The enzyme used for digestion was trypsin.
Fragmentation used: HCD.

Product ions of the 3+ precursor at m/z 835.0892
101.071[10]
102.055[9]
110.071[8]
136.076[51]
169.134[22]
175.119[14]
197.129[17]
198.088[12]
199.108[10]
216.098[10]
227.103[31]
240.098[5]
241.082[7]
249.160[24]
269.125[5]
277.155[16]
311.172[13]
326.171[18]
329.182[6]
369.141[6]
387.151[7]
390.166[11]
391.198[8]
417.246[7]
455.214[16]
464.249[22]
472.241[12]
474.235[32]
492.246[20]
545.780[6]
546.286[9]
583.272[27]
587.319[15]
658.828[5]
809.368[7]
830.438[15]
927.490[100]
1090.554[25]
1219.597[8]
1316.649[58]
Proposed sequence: YINTIPVEEQPEYPGNLELER, probability 0.99
Chemical formula: C112H171N27O38
Mass error: +7.2 ppm
Matched intensity: 95%
Bond coverage: 11 of 20
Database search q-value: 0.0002
Observed mass: 2502.246 Da
Cleavage: one end was not made by the enzyme
Stretches of unproven order: Y1-I2, I5-Q10, G15-L17, L19-E20
Peak labels:
101.071 immonium Q
102.055 immonium E
136.076 immonium Y
169.134 int PV-CO
175.119 y1
197.129 int PV
198.088 int NT-H2O
199.108 int PE-CO
216.098 int NT
227.103 int PE
249.160 a2
269.125 int PGN
277.155 b2
311.172 int INT-H2O
326.171 int PVE
329.182 int INT
369.141 int EEQ-H2O
387.151 int EEQ
390.166 int PEY
391.198 b3
417.246 y3
455.214 int PVEE
464.249 y8^2
474.235 b4-H2O
492.246 b4
545.780 y9^2
546.286 y4
583.272 int PVEEQ
587.319 b5-H2O
658.828 y11^2
830.438 y7
927.490 y8
1090.554 y9
1219.597 y10
1316.649 y11